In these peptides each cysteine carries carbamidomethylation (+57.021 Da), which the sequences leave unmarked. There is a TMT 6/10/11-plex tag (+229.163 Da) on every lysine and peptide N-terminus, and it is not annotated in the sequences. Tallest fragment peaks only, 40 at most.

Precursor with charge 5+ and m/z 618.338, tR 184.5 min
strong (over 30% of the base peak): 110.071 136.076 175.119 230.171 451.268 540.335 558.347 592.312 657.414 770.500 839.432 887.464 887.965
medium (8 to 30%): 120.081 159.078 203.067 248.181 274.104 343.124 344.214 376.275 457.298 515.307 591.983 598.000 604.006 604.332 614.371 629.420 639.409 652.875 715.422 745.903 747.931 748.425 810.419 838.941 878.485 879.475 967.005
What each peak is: 110.071: immonium H, 136.076: immonium Y, 159.078: internal AS, 175.119: y1, 203.067: internal SD, 230.171: tag ion, 274.104: internal SDA, 344.214: b1, 451.268: y3, 457.298: b2, 540.335: b3-H2O, 558.347: b3, 591.983: y13 3+, 592.312: y13 3+ iso1, 629.420: a4, 639.409: b4-H2O, 652.875: y8 2+, 657.414: b4, 745.903: y10 2+, 770.500: b5, 810.419: y6, 838.941: y12 2+, 887.464: y13 2+, 887.965: y13 2+ iso1
Peptide call: NLTVILSDASAPGEGEHKIMDYIR (prob. 99%)
Modifications: only the fixed ones; Formula: C130[13C]8H225N33[15N]2O42S; Monoisotopic mass: 3086.6476 Da; Intensity explained: 74%; Bonds covered: 12 of 23; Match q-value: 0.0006; Source protein: 5'-3' exoribonuclease 2 (Xrn2, Q9DBR1); Location: 190-213; Observed mass: 3086.654 Da; Stretches of unproven order: L6-A11, G13-E14, G15-E16, H17-K18, I19-D21, Y22-I23

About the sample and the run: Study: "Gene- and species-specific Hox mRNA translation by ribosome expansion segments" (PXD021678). Sample species: Mus musculus. Sample details: strain: C3H/10T1/2; material: cell lysate; extract: 4xS1m aptamer RNA pulldown, RNase A eluate. Digestion was done with trypsin. Spectra from LTQ Orbitrap Elite, fragmentation method HCD.